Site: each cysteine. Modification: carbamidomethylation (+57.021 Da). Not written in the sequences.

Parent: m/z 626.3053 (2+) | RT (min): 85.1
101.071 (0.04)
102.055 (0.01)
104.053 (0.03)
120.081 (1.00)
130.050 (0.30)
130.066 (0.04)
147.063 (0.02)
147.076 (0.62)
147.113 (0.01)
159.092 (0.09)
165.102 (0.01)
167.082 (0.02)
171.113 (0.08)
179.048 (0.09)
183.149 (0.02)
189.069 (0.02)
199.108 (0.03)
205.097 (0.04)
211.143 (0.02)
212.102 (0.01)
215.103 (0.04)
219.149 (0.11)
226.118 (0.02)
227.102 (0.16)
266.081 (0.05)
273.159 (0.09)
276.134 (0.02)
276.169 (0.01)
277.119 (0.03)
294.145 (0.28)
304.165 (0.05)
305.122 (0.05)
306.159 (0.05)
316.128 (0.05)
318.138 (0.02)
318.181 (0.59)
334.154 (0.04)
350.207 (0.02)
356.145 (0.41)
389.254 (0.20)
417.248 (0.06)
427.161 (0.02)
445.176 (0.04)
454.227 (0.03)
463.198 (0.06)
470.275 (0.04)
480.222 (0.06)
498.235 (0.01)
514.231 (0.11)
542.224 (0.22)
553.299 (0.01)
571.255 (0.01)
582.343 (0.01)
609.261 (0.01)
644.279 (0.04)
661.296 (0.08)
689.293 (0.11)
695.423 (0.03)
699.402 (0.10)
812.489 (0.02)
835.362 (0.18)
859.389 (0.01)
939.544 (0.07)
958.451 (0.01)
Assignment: LGFVPEEWFQ [almost certain]
Modified residues: none
Matched intensity: 78%
Backbone bonds with an ion: 7 of 9
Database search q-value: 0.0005
Order not shown by the fragments: L1-G2, P5-E6
Labelled peaks: immonium Q (101.071) | immonium E (102.055) | immonium F (120.081) | y1-NH3 (130.050) | y1 (147.076) | immonium W (159.092) | b2 (171.113) | internal PE-CO (199.108) | internal GF (205.097) | internal PE (227.102) | y2-H2O (276.134) | y2-NH3 (277.119) | y2 (294.145) | internal GFV (304.165) | internal WF-CO (306.159) | internal EW (316.128) | b3 (318.181) | internal WF (334.154) | internal PEE (356.145) | a4 (389.254) | b4 (417.248) | y3-NH3 (463.198) | y3 (480.222) | internal PEEW (542.224) | y4 (609.261) | internal PEEWF (689.293) | y6 (835.362)

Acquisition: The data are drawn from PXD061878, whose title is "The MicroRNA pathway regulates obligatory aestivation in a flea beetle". In terms of species, the sample is from Psylliodes chrysocephalus. Experimental condition: material: whole body, adult females (pool of 4). Proteins were subjected to digestion with trypsin. Instrument: Q Exactive (fragmentation by HCD).